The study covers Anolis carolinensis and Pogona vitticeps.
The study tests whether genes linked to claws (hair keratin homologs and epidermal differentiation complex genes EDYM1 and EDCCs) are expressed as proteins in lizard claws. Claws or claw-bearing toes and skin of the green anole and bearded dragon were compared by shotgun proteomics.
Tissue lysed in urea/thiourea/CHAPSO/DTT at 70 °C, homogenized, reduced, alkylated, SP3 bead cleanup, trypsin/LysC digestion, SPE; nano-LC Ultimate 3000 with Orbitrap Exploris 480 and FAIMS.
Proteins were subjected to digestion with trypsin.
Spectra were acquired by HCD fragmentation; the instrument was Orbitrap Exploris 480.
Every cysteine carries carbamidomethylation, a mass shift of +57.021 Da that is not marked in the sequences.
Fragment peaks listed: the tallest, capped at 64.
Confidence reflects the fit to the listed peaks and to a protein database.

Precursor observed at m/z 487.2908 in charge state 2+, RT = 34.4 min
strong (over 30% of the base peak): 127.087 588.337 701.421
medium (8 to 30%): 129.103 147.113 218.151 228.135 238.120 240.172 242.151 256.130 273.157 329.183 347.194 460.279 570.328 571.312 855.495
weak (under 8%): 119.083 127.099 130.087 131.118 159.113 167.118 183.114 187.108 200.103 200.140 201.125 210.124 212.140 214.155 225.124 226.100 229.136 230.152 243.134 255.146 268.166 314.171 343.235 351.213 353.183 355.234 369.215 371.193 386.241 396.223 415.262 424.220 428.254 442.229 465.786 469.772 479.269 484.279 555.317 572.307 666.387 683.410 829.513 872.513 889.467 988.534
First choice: TK(carb)IQLEAK (confidence 90%)
Modifications: carbamylation on K2; Molecular formula: C42H76N12O14; Explained intensity: 72%; Bonds covered: 6 of 7; Order taken from the database: T1-K2
Fragment ions: 147.113 = y1, 218.151 = y2, 347.194 = y3, 460.279 = y4, 588.337 = y5, 701.421 = y6, 351.213 = y6 2+, 273.157 = b2, 386.241 = b3, 129.103 = y1-H2O, 130.087 = y1-NH3, 200.140 = y2-H2O, 201.125 = y2-NH3, 329.183 = y3-H2O, 570.328 = y5-H2O, 571.312 = y5-NH3, 683.410 = y6-H2O, 855.495 = y7-NH3, 428.254 = y7-NH3 2+, 255.146 = b2-H2O, 256.130 = b2-NH3, 369.215 = b3-NH3, 214.155 = int(IQ-CO), 225.124 = int(LE-H2O), 242.151 = int(IQ), 243.134 = int(LE), 314.171 = int(LEA), 353.183 = int(QLE-H2O), 355.234 = int(IQL), 371.193 = int(QLE), 442.229 = int(QLEA), 484.279 = int(IQLE)